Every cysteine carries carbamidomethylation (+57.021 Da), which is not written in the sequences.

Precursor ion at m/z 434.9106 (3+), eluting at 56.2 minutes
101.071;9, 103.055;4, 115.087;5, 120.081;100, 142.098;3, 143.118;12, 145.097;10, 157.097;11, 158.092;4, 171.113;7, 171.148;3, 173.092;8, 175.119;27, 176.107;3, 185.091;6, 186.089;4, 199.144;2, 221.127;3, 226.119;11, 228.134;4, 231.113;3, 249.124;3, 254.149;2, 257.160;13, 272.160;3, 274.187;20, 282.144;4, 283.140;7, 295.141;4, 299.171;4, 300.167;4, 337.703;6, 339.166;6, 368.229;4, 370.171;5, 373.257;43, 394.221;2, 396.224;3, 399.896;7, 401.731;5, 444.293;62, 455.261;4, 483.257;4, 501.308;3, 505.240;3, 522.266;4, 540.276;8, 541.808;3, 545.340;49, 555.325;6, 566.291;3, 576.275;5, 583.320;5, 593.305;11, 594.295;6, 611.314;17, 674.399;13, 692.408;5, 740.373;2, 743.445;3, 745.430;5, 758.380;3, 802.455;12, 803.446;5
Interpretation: SPQGLGAFTAVVR
Chance of being right: 0.99
Close rivals: -
PTMs: none | Error: +0.6 ppm | Bond coverage: 10 of 12 | Residues the ladder does not order: S1-P2, Q3-G4
Ion assignments:
101.071;9 (imm. Q), 103.055;4 (unassigned), 115.087;5 (unassigned), 120.081;100 (imm. F), 142.098;3 (unassigned), 143.118;12 (internal GL-CO), 145.097;10 (internal TA-CO), 157.097;11 (a2+), 158.092;4 (y1-NH3+), 171.113;7 (internal GL), 171.148;3 (internal VV-CO), 173.092;8 (internal TA), 175.119;27 (y1+), 176.107;3 (unassigned), 185.091;6 (b2+), 186.089;4 (internal QG), 199.144;2 (internal VV), 221.127;3 (internal FT-CO), 226.119;11 (internal PQ), 228.134;4 (internal GLG), 231.113;3 (internal FT-H2O), 249.124;3 (internal FT), 254.149;2 (internal TAV-H2O), 257.160;13 (y2-NH3+), 272.160;3 (internal TAV), 274.187;20 (y2+), 282.144;4 (unassigned), 283.140;7 (internal PQG), 295.141;4 (b3-H2O+), 299.171;4 (internal QGL), 300.167;4 (unassigned), 337.703;6 (y6-H2O++), 339.166;6 (unassigned), 368.229;4 (unassigned), 370.171;5 (b4+), 373.257;43 (y3+), 394.221;2 (unassigned), 396.224;3 (internal PQGL), 399.896;7 (unassigned), 401.731;5 (y8-H2O++), 444.293;62 (y4+), 455.261;4 (a5+), 483.257;4 (b5+), 501.308;3 (unassigned), 505.240;3 (unassigned), 522.266;4 (b6-H2O+), 540.276;8 (b6+), 541.808;3 (unassigned), 545.340;49 (y5+), 555.325;6 (unassigned), 566.291;3 (unassigned), 576.275;5 (unassigned), 583.320;5 (a7+), 593.305;11 (b7-H2O+), 594.295;6 (unassigned), 611.314;17 (b7+), 674.399;13 (y6-H2O+), 692.408;5 (y6+), 740.373;2 (b8-H2O+), 743.445;3 (unassigned), 745.430;5 (y7-H2O+), 758.380;3 (b8+), 802.455;12 (y8-H2O+), 803.446;5 (y8-NH3+)

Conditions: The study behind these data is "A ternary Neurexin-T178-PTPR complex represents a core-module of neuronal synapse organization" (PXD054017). The study covers Mus musculus and Rattus norvegicus. Multi-epitope affinity purifications with many antibodies against synaptic proteins, using solubilized mouse brain membranes, were analysed by label-free MS to map trans-synaptic protein networks; IgG and target-knockout APs serve as negative controls. Knockdown of the tetraspanin T178B in cultured neurons tested its role in the Neurexin-T178-PTPR core module. Sample details: genotype: T178B knockdown (shRNA); treatment: affinity purification with anti-PTPRS; method: Q Exactive HF-X, HCD top25. The digest was prepared with trypsin.